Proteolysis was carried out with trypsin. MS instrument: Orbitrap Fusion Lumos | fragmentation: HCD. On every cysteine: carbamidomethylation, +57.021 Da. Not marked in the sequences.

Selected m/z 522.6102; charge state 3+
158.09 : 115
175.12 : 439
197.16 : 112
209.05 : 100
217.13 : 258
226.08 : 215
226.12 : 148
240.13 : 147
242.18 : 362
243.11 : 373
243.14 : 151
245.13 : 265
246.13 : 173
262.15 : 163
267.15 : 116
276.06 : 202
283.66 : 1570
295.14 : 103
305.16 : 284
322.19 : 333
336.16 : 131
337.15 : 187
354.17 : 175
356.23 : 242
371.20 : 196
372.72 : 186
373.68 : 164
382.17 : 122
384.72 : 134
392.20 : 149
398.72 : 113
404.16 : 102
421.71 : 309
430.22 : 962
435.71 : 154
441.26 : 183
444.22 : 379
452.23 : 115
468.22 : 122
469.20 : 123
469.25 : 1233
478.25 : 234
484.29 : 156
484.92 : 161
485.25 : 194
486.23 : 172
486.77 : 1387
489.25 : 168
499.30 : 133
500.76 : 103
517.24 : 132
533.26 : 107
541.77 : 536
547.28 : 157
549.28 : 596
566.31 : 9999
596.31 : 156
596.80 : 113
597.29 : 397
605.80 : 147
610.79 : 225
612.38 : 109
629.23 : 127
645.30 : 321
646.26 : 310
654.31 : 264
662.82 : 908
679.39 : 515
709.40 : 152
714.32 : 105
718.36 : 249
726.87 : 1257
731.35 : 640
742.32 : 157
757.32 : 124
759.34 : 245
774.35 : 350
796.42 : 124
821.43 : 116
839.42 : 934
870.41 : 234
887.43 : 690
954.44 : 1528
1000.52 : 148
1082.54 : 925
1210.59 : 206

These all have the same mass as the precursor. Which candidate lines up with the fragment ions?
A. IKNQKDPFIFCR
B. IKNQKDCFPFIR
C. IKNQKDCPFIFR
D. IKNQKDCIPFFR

Select D (IKNQKDCIPFFR). Count the b and y ions that match: 13 for A, 16 for B, 17 for C and 22 for D.

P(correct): 0.99
Ions assigned: 158.09 = y1-NH3; 175.12 = y1; 217.13 = int. PF-CO; 242.18 = b2; 243.11 = int. NQ; 243.14 = int. KN; 245.13 = int. PF; 267.15 = int. FF-CO; 276.06 = int. DC; 283.66 = y4^2; 295.14 = int. FF; 305.16 = y2-NH3; 322.19 = y2; 356.23 = b3; 371.20 = int. KNQ; 392.20 = int. PFF; 404.16 = int. KDC; 435.71 = b7-NH3^2; 444.22 = b7^2; 452.23 = y3-NH3; 469.25 = y3; 484.29 = b4; 484.92 = y11^3; 485.25 = y11^3 iso1; 486.23 = int. NQKD; 499.30 = int. KNQK; 500.76 = b8^2; 517.24 = int. KDCI; 533.26 = y8-NH3^2; 541.77 = y8^2; 549.28 = y4-NH3; 566.31 = y4; 596.80 = y9-H2O^2; 605.80 = y9^2; 612.38 = b5; 654.31 = y10-NH3^2; 662.82 = y10^2; 679.39 = y5; 709.40 = b6-H2O; 718.36 = y11-NH3^2; 726.87 = y11^2; 839.42 = y6; 870.41 = b7-NH3; 887.43 = b7; 954.44 = y7; 1000.52 = b8; 1082.54 = y8; 1210.59 = y9